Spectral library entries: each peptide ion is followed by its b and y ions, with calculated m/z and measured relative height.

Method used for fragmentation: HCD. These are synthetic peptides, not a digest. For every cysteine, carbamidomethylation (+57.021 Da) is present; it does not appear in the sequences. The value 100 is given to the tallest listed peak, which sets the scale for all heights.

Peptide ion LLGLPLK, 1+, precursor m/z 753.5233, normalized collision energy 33
147.11 (12) "y1"; 227.18 (7) "b2"; 260.20 (7) "y2"; 284.20 (30) "b3"; 357.25 (100) "y3"; 397.28 (3) "b4"; 470.33 (4) "y4"; 494.33 (4) "b5"; 527.36 (10) "y5"; 607.42 (2) "b6"
640.44 (4) "y6"

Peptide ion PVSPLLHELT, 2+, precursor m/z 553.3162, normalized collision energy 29
120.07 (9) "y1"; 197.13 (100) "b2"; 233.15 (7) "y2"; 284.16 (58) "b3"; 362.19 (4) "y3"; 372.72 (23) "b7++"; 411.74 (6) "y7++"; 437.25 (90) "b8++"; 455.26 (6) "y8++"; 493.79 (37) "b9++"
494.30 (20) "b5"; 499.25 (31) "y4"; 607.38 (9) "b6"; 612.34 (8) "y5"; 725.42 (2) "y6"; 744.44 (5) "b7"; 822.47 (30) "y7"; 873.48 (6) "b8"; 909.50 (63) "y8"; 986.57 (2) "b9"
1008.57 (10) "y9"

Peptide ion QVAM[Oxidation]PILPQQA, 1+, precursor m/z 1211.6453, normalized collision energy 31
218.11 (15) "y2"; 228.13 (10) "b2"; 299.17 (17) "b3"; 443.22 (100) "y4"; 446.21 (53) "b4"; 556.31 (29) "y5"; 656.34 (28) "b6"; 766.45 (23) "y7"; 769.43 (25) "b7"

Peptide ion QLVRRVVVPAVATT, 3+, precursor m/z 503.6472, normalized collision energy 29
120.07 (19) "y1"; 221.11 (14) "y2"; 475.82 (4) "b8++"; 559.86 (34) "b10++"; 609.40 (72) "b11++"; 644.91 (100) "b12++"; 695.44 (26) "b13++"

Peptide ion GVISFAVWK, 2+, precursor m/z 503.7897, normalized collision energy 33
147.11 (11) "y1"; 157.10 (28) "b2"; 270.18 (8) "b3"; 325.69 (2) "y5++"; 333.19 (89) "y2"; 357.21 (3) "b4"; 425.74 (2) "y7++"; 432.26 (22) "y3"; 503.30 (25) "y4"; 650.37 (35) "y5"
737.40 (100) "y6"; 850.48 (45) "y7"

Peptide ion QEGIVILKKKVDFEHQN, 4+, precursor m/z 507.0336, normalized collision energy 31
133.06 (42) "y1"; 258.11 (7) "b2"; 261.12 (25) "y2"; 315.13 (2) "b3"; 337.65 (2) "y5++"; 395.16 (1) "y6++"; 398.18 (12) "y3"; 424.89 (3) "y10+++"; 428.21 (3) "b4"; 462.59 (10) "y11+++"
500.28 (30) "y12+++"; 508.74 (5) "y8++"; 527.22 (5) "y4"; 533.31 (92) "y13+++"; 543.32 (2) "b14+++"; 571.00 (10) "y14+++"; 572.79 (16) "y9++"; 589.01 (14) "b15+++"; 590.01 (100) "y15+++"; 631.69 (4) "b16+++"
633.02 (12) "y16+++"; 636.84 (34) "y10++"; 674.29 (17) "y5"; 693.38 (49) "y11++"; 749.92 (30) "y12++"; 789.32 (10) "y6"; 799.46 (27) "y13++"; 888.38 (7) "y7"; 1016.48 (5) "y8"; 1144.57 (3) "y9"

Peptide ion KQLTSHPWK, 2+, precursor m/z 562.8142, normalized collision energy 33
147.11 (39) "y1"; 257.16 (15) "b2"; 333.19 (27) "y2"; 430.24 (99) "y3"; 489.76 (13) "b8++"; 567.30 (20) "y4"; 695.38 (56) "b6"; 755.38 (44) "y6"; 868.47 (100) "y7"; 978.52 (14) "b8"
996.53 (54) "y8"

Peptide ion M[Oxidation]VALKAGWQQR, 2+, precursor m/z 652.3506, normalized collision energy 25
175.12 (12) "y1"; 247.11 (34) "b2"; 303.18 (6) "y2"; 318.15 (62) "b3"; 431.24 (35) "y3"; 437.24 (9) "y7++"; 493.78 (9) "y8++"; 529.30 (39) "y9++"; 559.33 (6) "b5"; 578.83 (4) "y10++"
617.32 (11) "y4"; 630.36 (19) "b6"; 674.34 (53) "y5"; 687.39 (3) "b7"; 745.37 (100) "y6"; 873.47 (60) "y7"; 986.55 (35) "y8"; 1001.52 (3) "b9"; 1057.59 (36) "y9"; 1129.58 (2) "b10"

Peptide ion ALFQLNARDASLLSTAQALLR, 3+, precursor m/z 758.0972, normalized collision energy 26
175.12 (10) "y1"; 185.13 (13) "b2"; 288.20 (11) "y2"; 332.20 (5) "b3"; 386.74 (2) "y7++"; 401.29 (8) "y3"; 430.25 (3) "y8++"; 460.26 (6) "b4"; 472.32 (15) "y4"; 486.80 (4) "y9++"
515.28 (5) "b9++"; 550.80 (11) "b10++"; 573.34 (6) "b5"; 594.31 (31) "b11++"; 600.38 (32) "y5"; 650.85 (16) "b12++"; 671.42 (40) "y6"; 687.38 (1) "b6"; 707.40 (11) "b13++"; 750.91 (5) "b14++"
757.94 (5) "y14++"; 758.42 (4) "b7"; 772.47 (38) "y7"; 793.45 (4) "y15++"; 850.48 (18) "y16++"; 859.50 (100) "y8"; 907.02 (18) "y17++"; 914.52 (2) "b8"; 936.50 (3) "b18++"; 971.05 (17) "y18++"
972.58 (29) "y9"; 1029.55 (2) "b9"; 1044.58 (18) "y19++"; 1085.67 (4) "y10"; 1100.58 (6) "b10"; 1172.70 (3) "y11"; 1187.62 (17) "b11"; 1300.70 (21) "b12"; 1413.78 (5) "b13"